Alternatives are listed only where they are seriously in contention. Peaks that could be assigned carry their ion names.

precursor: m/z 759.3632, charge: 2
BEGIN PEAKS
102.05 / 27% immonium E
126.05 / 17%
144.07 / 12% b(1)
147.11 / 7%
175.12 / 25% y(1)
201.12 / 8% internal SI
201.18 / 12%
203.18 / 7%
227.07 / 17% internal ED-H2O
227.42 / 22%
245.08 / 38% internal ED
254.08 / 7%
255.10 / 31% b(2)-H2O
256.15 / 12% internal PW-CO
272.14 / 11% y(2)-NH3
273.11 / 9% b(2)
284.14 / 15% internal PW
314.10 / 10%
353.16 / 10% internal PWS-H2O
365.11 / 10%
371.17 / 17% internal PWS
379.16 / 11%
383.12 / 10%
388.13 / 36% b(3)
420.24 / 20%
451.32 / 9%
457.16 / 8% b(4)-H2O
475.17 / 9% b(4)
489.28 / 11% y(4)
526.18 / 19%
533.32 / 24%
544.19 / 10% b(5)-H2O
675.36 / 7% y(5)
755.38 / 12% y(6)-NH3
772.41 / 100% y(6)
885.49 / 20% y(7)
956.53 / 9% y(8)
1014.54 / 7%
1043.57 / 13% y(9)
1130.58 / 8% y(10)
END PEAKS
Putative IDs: {"[Acetyl]-TEDSSALPWSINR": 0.99}
Modifications: acetylation on the N-terminus
Elemental formula: C65H100N18O24
Calculated monoisotopic mass: 1516.7158 Da
Error: -2.6 ppm
Explained intensity: 71%
Bond coverage: 10 of 12
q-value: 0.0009
Protein's organism: Capra hircus
Neutral mass: 1516.712 Da

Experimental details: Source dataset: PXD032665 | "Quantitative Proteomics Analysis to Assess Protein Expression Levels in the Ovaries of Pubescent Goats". The sample was sourced from Capra hircus. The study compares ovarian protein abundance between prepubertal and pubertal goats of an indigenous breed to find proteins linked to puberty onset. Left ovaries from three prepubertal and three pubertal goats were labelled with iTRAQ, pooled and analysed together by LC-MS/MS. Proteins were proteolysed with trypsin. Spectra from Q Exactive HF.